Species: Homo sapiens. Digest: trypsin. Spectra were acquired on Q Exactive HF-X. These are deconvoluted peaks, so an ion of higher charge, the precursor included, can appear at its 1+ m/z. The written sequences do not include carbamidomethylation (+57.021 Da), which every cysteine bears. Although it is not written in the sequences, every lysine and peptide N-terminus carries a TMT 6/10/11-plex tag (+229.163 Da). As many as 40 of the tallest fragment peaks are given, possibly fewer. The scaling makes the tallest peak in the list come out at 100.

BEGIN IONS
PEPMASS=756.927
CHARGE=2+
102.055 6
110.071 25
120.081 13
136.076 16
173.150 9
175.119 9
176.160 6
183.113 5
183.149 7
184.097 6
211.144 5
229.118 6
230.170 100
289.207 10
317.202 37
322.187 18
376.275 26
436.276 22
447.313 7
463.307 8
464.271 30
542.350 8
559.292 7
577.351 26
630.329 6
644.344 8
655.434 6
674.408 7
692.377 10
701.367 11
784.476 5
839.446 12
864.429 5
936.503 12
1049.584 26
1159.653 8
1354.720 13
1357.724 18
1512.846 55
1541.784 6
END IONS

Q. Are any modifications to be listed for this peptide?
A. Negative.

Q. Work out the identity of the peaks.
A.
mz,ion
230.17,whole tag
1512.85,precursor+
317.20,b_1+
464.27,b_2+
1049.58,y_7+
577.35,y_3+
376.28,y_1+
436.28,a_2+
120.08,imm. F
839.45,y_5+
936.50,b_6+
289.21,a_1+
692.38,y_4+
463.31,y_2+
674.41,b_4+

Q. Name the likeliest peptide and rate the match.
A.
1. SFPLFDNSK (prob. 99%)

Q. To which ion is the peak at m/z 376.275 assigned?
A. m/z 376.275 represents y_1+, namely the last residue (K), charge 1+.

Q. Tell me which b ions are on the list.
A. b1, b2, b4 and b6.

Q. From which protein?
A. Protein FAM83B (FAM83B, Q5T0W9), residues 664 to 672.